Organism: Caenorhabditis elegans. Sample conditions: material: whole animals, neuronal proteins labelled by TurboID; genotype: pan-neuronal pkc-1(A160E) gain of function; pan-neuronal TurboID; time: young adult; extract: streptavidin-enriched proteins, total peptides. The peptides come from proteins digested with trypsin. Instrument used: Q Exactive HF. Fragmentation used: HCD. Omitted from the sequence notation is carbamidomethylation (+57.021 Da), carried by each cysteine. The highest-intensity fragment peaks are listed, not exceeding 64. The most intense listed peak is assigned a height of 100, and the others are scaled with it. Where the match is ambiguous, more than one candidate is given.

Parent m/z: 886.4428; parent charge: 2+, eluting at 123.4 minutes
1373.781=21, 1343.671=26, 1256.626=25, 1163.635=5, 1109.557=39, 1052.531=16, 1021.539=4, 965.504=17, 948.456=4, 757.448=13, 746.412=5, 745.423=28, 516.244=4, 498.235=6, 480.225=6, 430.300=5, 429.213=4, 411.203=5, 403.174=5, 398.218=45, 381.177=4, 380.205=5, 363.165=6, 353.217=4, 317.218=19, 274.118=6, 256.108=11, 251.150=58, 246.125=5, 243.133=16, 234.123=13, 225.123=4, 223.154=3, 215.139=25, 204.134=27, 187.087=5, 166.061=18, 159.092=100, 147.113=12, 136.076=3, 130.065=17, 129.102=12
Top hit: EIWSFGSGYGGNSLLGK
Certainty: 0.70
Could also be: EIWSFGSGYGGNSILGK, probability 0.20
I/L variants: identical fragment masses.
Precursor neutral mass: 1770.871 Da
Assignments for the first candidate:
1373.781=21 n/a, 1343.671=26 n/a, 1256.626=25 y(13), 1163.635=5 n/a, 1109.557=39 y(12), 1052.531=16 y(11), 1021.539=4 n/a, 965.504=17 y(10), 948.456=4 n/a, 757.448=13 n/a, 746.412=5 n/a, 745.423=28 y(8), 516.244=4 b(4), 498.235=6 b(4)-H2O, 480.225=6 n/a, 430.300=5 y(4), 429.213=4 b(3), 411.203=5 b(3)-H2O, 403.174=5 n/a, 398.218=45 n/a, 381.177=4 n/a, 380.205=5 n/a, 363.165=6 n/a, 353.217=4 n/a, 317.218=19 y(3), 274.118=6 int WS, 256.108=11 int WS-H2O, 251.150=58 n/a, 246.125=5 int WS-CO, 243.133=16 b(2), 234.123=13 n/a, 225.123=4 b(2)-H2O, 223.154=3 n/a, 215.139=25 a(2), 204.134=27 y(2), 187.087=5 n/a, 166.061=18 n/a, 159.092=100 immonium W, 147.113=12 y(1), 136.076=3 immonium Y, 130.065=17 n/a, 129.102=12 y(1)-H2O